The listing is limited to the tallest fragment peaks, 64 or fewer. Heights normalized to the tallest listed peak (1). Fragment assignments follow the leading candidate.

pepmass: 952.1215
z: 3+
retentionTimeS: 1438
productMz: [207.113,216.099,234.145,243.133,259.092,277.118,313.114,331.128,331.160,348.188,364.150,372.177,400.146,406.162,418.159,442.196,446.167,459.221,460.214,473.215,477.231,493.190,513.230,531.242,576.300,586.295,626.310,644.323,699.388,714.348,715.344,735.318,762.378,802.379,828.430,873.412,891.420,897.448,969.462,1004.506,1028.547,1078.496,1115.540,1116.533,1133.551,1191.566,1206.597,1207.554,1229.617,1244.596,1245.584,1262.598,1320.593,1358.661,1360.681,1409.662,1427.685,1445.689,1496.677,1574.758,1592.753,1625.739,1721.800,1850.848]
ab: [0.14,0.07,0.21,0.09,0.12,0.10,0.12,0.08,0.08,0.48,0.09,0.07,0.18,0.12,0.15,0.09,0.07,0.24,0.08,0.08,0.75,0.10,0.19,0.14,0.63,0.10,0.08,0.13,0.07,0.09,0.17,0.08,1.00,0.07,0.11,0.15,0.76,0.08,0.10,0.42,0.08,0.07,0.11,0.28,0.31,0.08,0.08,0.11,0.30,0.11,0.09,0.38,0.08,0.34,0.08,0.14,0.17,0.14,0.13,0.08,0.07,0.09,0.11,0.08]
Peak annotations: {"234.145": "y2", "348.188": "y3", "477.231": "y4", "576.300": "y5", "762.378": "y6", "891.420": "y7", "1004.506": "y8", "1133.551": "y9", "1262.598": "y10", "1409.662": "y11", "1625.739": "y13", "331.128": "b3", "418.159": "b4", "531.242": "b5", "644.323": "b6", "969.462": "b9", "1116.533": "b10", "1229.617": "b11", "1358.661": "b12", "1445.689": "b13", "1592.753": "b14", "1721.800": "b15", "1850.848": "b16", "331.160": "y3-NH3", "459.221": "y4-H2O", "873.412": "y7-H2O", "1115.540": "y9-H2O", "313.114": "b3-H2O", "400.146": "b4-H2O", "513.230": "b5-H2O", "626.310": "b6-H2O", "1427.685": "b13-H2O", "714.348": "b13-H2O++", "1574.758": "b14-H2O", "216.099": "SQ internal", "243.133": "LE internal", "259.092": "EE internal", "277.118": "FE internal", "364.150": "ESF internal", "372.177": "EEL internal", "406.162": "FEE internal", "473.215": "STHF internal", "493.190": "ESFE internal"}
Proposed peptides:
#1 DSQSLLSTHFLESFEELEWVENSK | 99%
Mods: none
Elemental formula: C127H188N30O45
Calculated monoisotopic mass: 2853.3345 Da
Precursor error: +2.9 ppm
Share of listed intensity explained: 83%
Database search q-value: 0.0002

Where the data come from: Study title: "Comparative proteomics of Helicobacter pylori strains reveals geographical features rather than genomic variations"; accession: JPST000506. Conditions of this sample: organism: Helicobacter pylori. Protease for the digest: trypsin.